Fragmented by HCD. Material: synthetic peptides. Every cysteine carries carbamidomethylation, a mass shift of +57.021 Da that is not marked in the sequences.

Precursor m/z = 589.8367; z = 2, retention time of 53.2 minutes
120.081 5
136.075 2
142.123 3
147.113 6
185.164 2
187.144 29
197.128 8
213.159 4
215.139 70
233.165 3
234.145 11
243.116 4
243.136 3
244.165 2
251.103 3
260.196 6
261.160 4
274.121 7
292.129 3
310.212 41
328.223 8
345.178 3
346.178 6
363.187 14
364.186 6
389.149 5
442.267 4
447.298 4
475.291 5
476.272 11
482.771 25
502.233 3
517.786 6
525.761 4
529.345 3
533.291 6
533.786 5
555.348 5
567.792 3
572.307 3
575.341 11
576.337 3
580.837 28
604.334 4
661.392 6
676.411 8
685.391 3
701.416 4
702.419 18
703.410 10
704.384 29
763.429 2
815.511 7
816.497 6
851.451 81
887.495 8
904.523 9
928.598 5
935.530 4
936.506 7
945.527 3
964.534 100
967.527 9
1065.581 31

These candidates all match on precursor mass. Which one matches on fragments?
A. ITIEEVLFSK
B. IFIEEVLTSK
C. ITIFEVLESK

C fits best.

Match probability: 99%
Explained peaks:
mz,ion
147.113,y1
234.145,y2
363.187,y3
476.272,y4
575.341,y5
704.384,y6
851.451,y7
964.534,y8
482.771,y8^2
1065.581,y9
533.291,y9^2
215.139,b2
328.223,b3
475.291,b4
604.334,b5
945.527,b8
345.178,y3-H2O
197.128,b2-H2O
310.212,b3-H2O
685.391,b6-H2O
187.144,a2
447.298,a4
576.337,a5
580.837,precursor-H2O^2
185.164,internal VL-CO
213.159,internal VL
233.165,internal IF-CO
243.136,internal LE
261.160,internal IF
120.081,imm. F
Probable second peptide in the scan: LCDIFAVLAR [z=2] - b2 274.121, b3 389.149, b4 502.233, y5 529.345, y6 676.411, y8 904.523